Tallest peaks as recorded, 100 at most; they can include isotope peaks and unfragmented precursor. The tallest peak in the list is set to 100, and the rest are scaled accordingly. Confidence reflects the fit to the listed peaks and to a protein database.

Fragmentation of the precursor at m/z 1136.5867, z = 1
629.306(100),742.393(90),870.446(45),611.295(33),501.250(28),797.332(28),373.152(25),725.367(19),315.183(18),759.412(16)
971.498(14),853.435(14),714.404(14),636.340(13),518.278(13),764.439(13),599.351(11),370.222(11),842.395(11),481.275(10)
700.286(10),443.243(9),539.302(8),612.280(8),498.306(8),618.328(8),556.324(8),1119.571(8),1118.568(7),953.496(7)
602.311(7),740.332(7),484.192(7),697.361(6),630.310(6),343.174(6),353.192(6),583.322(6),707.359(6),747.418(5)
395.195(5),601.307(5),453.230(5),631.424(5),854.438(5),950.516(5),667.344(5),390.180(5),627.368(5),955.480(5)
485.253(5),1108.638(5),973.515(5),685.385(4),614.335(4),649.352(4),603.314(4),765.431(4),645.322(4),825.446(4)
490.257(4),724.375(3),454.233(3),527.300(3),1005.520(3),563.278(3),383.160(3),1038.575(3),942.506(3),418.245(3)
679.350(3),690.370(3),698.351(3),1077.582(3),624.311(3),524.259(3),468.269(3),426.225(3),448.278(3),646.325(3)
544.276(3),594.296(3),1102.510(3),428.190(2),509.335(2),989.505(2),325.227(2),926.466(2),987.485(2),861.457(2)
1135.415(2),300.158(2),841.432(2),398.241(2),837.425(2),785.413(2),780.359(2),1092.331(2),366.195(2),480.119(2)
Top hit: DAWKQLQTF - confident, 99%
Chemical formula: C53H77N13O15
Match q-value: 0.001
Precursor neutral mass: 1135.579 Da
Order not shown by the fragments: D1-A2
Fragment annotation: internal WK at 315.18, b3+ at 373.15, y3+ at 395.20, internal WKQ at 443.24, internal KQLQ at 498.31, b4+ at 501.25, internal WKQL at 556.32, a5+ at 601.31, b5-H2O+ at 611.30, b5-NH3+ at 612.28, y5-H2O+ at 618.33, b5+ at 629.31, b5+ iso1 at 630.31, y5+ at 636.34, a6+ at 714.40, b6-H2O+ at 724.38, b6-NH3+ at 725.37, b6+ at 742.39, y6-NH3+ at 747.42, y6+ at 764.44, y6+ iso1 at 765.43, b7-NH3+ at 853.44, b7-NH3+ iso1 at 854.44, b7+ at 870.45, y7+ at 950.52, b8-H2O+ at 953.50, b8+ at 971.50, prec-H2O+ at 1118.57, prec-NH3+ at 1119.57

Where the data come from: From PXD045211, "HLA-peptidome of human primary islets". Source organism: Homo sapiens. Sample conditions: material: pancreatic islets; clinical group: non-diabetic donor; treatment: none (untreated); extract: HLA class I-bound peptides (W6/32 immunoprecipitation). Enzyme: none (no digestion step). Spectra were acquired on timsTOF SCP.